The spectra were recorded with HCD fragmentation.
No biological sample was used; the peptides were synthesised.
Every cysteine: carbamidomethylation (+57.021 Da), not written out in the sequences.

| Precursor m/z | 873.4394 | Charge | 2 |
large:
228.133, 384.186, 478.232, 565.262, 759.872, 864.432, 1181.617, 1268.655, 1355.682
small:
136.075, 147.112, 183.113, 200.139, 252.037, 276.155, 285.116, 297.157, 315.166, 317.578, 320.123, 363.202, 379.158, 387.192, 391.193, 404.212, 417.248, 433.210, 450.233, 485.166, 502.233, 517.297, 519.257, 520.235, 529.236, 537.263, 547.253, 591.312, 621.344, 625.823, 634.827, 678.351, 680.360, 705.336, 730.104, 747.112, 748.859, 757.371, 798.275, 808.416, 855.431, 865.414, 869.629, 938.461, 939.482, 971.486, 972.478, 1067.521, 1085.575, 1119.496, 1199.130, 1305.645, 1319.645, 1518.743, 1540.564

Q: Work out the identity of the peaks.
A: 147.11 -> y1+ +K, 276.16 -> y2+ +E, 404.21 -> y3+ +Q, 517.30 -> y4+ +L, 680.36 -> y5+ +Y, 808.42 -> y6+ +Q, 971.49 -> y7+ +Y, 1181.62 -> y9+ +PL, 591.31 -> y9++, 1268.66 -> y10+ +S, 634.83 -> y10++, 1355.68 -> y11+ +S, 678.35 -> y11++, 1518.74 -> y12+ +Y, 759.87 -> y12++, 228.13 -> b3+ +GAV, 391.19 -> b4+ +Y, 478.23 -> b5+ +S, 565.26 -> b6+ +S, 938.46 -> b9+ +PLY, 387.19 -> y3-NH3+, 1067.52 -> y8-NH3+, 625.82 -> y10-H2O++, 547.25 -> b6-H2O+, 200.14 -> a3+, 363.20 -> a4+, 450.23 -> a5+, 537.26 -> a6+, 864.43 -> prec-H2O++, 136.08 -> Y immonium

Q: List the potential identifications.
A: GAVYSSPLYQYLQEK 99%

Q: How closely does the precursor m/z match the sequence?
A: -1.7 ppm, based on a calculated m/z of 873.4409.